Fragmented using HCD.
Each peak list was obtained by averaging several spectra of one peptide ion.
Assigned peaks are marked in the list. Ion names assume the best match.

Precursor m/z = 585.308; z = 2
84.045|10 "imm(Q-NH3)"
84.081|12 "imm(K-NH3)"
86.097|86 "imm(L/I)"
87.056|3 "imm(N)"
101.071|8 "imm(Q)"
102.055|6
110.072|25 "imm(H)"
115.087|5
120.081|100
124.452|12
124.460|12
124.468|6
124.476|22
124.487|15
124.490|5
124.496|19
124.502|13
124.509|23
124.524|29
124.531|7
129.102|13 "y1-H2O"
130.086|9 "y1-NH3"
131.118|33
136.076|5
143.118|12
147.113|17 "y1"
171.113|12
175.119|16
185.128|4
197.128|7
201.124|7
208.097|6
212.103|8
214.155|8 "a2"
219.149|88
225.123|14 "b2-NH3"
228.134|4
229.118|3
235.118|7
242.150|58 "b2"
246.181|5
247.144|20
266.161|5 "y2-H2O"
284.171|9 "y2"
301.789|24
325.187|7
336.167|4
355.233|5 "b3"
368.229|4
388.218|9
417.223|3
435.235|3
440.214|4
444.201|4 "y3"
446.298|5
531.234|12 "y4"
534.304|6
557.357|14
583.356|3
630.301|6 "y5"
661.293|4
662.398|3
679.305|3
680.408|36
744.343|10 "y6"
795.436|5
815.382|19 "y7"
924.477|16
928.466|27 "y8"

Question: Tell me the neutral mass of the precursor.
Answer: 1168.601 Da. Working: subtract the proton mass 1.00728 from the m/z, then multiply by 2.

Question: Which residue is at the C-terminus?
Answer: Lysine (K).

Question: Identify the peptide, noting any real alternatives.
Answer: LQLANVSC[Carbamidomethyl]HK (confidence 0.99)

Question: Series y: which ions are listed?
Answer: y1, y2, y3, y4, y5, y6, y7 and y8.

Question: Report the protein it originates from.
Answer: Putative NAD(P)-binding protein YbjT (ybjT, P75822), residues 42 to 51.

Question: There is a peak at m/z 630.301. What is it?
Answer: m/z 630.301 is due to y5, that is, the last 5 residues (VSCHK), charge 1+.

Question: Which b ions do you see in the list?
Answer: b2 and b3.